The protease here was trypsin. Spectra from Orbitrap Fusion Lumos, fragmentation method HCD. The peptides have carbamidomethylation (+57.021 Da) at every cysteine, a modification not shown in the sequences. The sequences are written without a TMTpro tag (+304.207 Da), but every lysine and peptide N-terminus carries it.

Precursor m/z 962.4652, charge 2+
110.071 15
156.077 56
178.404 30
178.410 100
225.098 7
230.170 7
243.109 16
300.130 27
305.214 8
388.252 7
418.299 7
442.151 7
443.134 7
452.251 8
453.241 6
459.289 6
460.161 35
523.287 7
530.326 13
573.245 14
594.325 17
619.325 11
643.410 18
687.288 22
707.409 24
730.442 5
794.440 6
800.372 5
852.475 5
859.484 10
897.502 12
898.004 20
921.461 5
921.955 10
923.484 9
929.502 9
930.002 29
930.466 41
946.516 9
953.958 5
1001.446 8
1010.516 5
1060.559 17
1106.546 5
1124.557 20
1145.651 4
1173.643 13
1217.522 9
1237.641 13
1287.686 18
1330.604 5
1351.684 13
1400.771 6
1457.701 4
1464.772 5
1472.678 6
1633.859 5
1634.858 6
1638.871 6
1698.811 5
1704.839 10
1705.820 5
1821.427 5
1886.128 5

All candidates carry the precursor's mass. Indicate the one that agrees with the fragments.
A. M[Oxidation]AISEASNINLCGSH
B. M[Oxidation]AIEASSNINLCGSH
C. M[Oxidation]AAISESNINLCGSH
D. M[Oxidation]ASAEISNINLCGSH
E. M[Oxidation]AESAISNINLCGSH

It is C, M[Oxidation]AAISESNINLCGSH. b and y ions with a match: 17 for A, 17 for B, 22 for C, 17 for D and 17 for E.

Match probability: 0.99
What each peak is:
immonium H	110.071
y1	156.077
y2-H2O	225.098
y2	243.109
y3	300.130
whole tag	305.214
y4-H2O	442.151
b1	452.251
b2-CH4SO	459.289
y4	460.161
b2	523.287
b3-CH4SO	530.326
y5	573.245
b3	594.325
b4-CH4SO	643.410
y6	687.288
b4	707.409
b5-CH4SO	730.442
b5	794.440
y7	800.372
b6-CH4SO	859.484
b6	923.484
p-CH4SO 2+	930.466
b7-CH4SO	946.516
p-NH3 2+	953.958
y9	1001.446
b7	1010.516
b8-CH4SO	1060.559
b8-H2O	1106.546
b8	1124.557
b9-CH4SO	1173.643
y11	1217.522
b9	1237.641
b10-CH4SO	1287.686
y12	1330.604
b10	1351.684
b11-CH4SO	1400.771
b11	1464.772
y14	1472.678